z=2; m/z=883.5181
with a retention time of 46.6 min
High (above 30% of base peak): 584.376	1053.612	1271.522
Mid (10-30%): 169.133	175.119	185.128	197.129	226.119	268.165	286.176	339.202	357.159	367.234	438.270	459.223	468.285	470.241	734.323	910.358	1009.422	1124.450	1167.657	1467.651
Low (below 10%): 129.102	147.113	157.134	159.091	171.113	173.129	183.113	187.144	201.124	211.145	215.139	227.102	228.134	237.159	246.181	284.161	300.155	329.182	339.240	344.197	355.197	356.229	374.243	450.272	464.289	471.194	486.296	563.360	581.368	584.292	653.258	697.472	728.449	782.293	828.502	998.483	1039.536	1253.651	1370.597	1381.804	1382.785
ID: LATVTLNPQMIPLQVK
Estimated confidence: very strong
Mass error: +2.5 ppm
What each peak is: y(1)-18 at 129.102, y(1) at 147.113, a(2) at 157.134, b(2) at 185.128, y(2) at 246.181, b(3)-18 at 268.165, b(3) at 286.176, int. TLN at 329.182, int. PLQ at 339.202, y(3)-18 at 356.229, int. PQM at 357.159, b(4)-18 at 367.234, y(3) at 374.243, int. PLQV at 438.270, b(5)-18 at 468.285, int. PQMI at 470.241, b(5) at 486.296, b(6)-18 at 581.368, y(5) at 584.376, y(7) at 828.502, y(9) at 1053.612, y(10) at 1167.657

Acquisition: Cleavage enzyme: trypsin. Spectra from Q Exactive.